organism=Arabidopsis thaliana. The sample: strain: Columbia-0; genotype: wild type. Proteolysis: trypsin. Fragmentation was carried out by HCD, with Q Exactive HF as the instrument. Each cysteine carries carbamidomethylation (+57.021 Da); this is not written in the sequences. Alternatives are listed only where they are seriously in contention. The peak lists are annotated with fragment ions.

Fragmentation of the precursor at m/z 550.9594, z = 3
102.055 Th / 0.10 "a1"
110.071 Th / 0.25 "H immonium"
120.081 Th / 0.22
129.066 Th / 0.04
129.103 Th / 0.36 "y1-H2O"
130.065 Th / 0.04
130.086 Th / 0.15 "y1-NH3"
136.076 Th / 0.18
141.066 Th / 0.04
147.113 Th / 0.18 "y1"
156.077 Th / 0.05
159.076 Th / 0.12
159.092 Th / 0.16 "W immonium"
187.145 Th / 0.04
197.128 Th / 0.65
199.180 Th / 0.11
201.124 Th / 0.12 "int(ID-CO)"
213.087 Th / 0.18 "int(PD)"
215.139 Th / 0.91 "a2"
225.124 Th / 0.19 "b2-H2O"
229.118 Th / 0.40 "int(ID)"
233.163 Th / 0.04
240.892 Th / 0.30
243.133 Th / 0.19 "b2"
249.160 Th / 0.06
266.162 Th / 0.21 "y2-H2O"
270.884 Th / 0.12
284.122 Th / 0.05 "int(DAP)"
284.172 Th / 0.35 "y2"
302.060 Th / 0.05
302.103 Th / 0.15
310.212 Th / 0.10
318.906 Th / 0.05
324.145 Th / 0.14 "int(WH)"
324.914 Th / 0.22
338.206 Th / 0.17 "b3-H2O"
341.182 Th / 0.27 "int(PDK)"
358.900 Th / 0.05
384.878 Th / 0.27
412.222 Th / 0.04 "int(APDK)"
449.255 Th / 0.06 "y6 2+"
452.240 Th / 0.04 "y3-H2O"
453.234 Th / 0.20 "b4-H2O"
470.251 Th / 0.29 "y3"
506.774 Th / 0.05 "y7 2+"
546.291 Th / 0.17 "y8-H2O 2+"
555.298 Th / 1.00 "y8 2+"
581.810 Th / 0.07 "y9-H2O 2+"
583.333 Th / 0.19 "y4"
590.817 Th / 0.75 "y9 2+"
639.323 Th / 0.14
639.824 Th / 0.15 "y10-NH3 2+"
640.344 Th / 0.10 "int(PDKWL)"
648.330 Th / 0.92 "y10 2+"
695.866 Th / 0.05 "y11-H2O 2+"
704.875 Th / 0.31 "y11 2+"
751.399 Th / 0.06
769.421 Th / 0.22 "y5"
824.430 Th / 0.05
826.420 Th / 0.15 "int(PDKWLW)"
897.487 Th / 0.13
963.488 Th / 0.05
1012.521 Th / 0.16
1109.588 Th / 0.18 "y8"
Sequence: ELIDAPDKWLWHK (prob. 0.99)
Mods: none; Formula: C79H115N19O20; Calculated mass: 1649.8566 Da; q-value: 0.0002